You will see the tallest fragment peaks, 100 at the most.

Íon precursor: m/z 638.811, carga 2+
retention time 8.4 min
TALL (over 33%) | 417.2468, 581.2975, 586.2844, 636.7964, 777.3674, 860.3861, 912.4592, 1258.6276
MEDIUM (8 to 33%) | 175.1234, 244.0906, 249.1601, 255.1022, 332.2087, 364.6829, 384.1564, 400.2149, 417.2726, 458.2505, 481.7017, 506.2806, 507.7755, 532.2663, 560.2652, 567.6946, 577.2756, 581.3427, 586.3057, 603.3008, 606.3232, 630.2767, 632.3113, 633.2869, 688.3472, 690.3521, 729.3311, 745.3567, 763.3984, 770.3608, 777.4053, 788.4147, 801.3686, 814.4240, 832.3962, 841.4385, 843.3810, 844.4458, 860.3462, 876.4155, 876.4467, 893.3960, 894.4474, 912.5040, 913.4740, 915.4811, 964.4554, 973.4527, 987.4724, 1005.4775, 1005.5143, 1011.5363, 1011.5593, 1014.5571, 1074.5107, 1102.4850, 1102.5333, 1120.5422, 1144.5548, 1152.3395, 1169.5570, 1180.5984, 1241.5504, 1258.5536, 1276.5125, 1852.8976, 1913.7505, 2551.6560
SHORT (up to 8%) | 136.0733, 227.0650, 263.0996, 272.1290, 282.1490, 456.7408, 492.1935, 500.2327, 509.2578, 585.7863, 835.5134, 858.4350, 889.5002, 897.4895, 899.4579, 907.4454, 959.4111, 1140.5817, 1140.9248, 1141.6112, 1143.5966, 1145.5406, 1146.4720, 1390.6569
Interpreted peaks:
y10++ 581.2975
b8 860.3861
y3 417.2468
y7 777.3674
y5-NH3 586.2844
y9 1005.4775
b10 1102.4850
y8 876.4467
b3-NH3 384.1564
b7 745.3567
a10 1074.5107
y5 603.3008
y10-NH3 1144.5548
y6 690.3521
y4 532.2663
y9-H2O 987.4724
y3-NH3 400.2149
b9 973.4527
y8-H2O 858.4350
y10-H2O 1143.5966
ID: DREVSSADLER (confidence 99%)
PTMs: none | Calculated monoisotopic mass: 1275.6055 Da | Share of listed intensity explained: 34% | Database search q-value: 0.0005 | Precursor neutral mass: 1275.607 Da

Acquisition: Peptides were produced with trypsin as the protease. Spectrometer: Q Exactive HF.